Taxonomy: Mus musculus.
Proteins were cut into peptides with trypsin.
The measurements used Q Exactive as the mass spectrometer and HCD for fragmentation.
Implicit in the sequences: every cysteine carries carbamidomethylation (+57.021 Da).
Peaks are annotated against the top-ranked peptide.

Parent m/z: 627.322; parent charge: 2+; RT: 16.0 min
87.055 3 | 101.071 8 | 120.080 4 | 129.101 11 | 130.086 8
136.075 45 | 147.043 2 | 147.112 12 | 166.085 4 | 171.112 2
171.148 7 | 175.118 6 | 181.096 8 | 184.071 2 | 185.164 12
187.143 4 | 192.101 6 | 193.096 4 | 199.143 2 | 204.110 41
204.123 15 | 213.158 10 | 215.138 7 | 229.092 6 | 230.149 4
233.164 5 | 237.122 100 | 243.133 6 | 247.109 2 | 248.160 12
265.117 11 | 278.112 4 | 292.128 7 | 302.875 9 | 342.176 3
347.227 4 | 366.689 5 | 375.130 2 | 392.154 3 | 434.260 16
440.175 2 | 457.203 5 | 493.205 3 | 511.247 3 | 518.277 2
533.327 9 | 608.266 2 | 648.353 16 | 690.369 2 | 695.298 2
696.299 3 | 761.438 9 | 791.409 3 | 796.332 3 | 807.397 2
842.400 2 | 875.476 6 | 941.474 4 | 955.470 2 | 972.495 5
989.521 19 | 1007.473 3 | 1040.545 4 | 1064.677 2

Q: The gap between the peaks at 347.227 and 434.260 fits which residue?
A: The gap amounts to 87.033; the matching residue is serine (S) at residue mass 87.032.

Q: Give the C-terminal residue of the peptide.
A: Lysine (K)

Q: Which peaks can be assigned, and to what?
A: 87.055 imm N, 129.101 y(1)-18, 130.086 y(1)-17, 136.075 imm Y, 147.112 y(1), 229.092 int(NN), 230.149 y(2)-18, 237.122 a(2), 247.109 b(2)-18, 248.160 y(2), 265.117 b(2), 278.112 int(YN), 342.176 int(NNL), 347.227 y(3), 392.154 int(YNN), 434.260 y(4), 457.203 int(NNLD), 493.205 b(4), 533.327 y(5), 648.353 y(6), 761.438 y(7), 875.476 y(8), 972.495 y(9)-17, 989.521 y(9)

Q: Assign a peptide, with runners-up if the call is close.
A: TYNNLDVSVTK
Estimated probability: 0.99